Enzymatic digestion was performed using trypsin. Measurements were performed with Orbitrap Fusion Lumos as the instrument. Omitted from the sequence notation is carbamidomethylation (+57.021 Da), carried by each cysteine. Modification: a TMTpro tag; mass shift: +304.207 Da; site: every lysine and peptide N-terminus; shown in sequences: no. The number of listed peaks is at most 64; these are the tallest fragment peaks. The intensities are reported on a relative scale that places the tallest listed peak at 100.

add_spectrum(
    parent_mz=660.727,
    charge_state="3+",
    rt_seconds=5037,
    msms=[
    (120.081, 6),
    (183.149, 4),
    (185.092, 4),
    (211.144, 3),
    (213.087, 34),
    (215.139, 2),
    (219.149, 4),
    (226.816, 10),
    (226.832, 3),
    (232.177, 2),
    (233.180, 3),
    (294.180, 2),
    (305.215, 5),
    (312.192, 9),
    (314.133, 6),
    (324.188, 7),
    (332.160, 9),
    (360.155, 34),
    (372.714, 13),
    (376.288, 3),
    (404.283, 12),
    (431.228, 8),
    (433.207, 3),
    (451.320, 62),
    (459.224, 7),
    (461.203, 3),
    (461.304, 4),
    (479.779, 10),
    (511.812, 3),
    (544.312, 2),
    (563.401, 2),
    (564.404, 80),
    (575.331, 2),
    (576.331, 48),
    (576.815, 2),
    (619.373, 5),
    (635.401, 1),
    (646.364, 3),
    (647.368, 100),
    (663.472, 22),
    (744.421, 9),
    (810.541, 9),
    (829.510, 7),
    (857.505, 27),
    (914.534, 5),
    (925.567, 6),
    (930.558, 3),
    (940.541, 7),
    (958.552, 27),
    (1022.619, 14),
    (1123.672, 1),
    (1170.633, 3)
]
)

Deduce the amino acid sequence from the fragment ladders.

The precursor ion at m/z 660.727 carries charge 3+, so its neutral mass is 1979.159 Da.

Here is the y series, read from the C-terminus and starting from water plus a proton (19.018):
y1 451.320: +432.302 = K(+304.21)
y2 564.404: +113.084 = L/I
y3 663.472: +99.068 = V
y4 810.541: +147.069 = F
y5 925.567: +115.026 = D
y6 1022.619: +97.052 = P
y7 1123.672: +101.053 = T
Difference between MH+ and the last y ion: 856.49 = unidentified residues

b ions, from the N-terminus, starting at a proton (1.007):
b1 404.283: +403.276 = V with the terminal +304.21
b2 461.304: +57.021 = G
b3 576.331: +115.027 = D
b4 647.368: +71.037 = A
b5 744.421: +97.053 = P
b6 857.505: +113.084 = L/I
b7 958.552: +101.047 = T
b9 1170.633: +212.081 = possibly D + P (order not shown)

The match is the peptide VGDAPITPDFVLK. Its calculated mass is 1979.159 Da. Telling L from I takes more than these masses.

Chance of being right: 99%
Fragment assignments: imm F (120.081), PI-CO internal (183.149), PD-CO internal (185.092), PI internal (211.144), PD internal (213.087), IT internal (215.139), PIT-H2O internal (294.180), intact tag (305.215), PIT internal (312.192), TPD internal (314.133), PDF internal (360.155), a1+ (376.288), b1+ (404.283), y1+ (451.320), PDFV internal (459.224), TPDF internal (461.203), b2+ (461.304), y6++ (511.812), y2+ (564.404), b3+ (576.331), a4+ (619.373), b4+ (647.368), y3+ (663.472), b5+ (744.421), y4+ (810.541), a6+ (829.510), b6+ (857.505), y5+ (925.567), a7+ (930.558), b7-H2O+ (940.541), b7+ (958.552), y6+ (1022.619), y7+ (1123.672), b9+ (1170.633)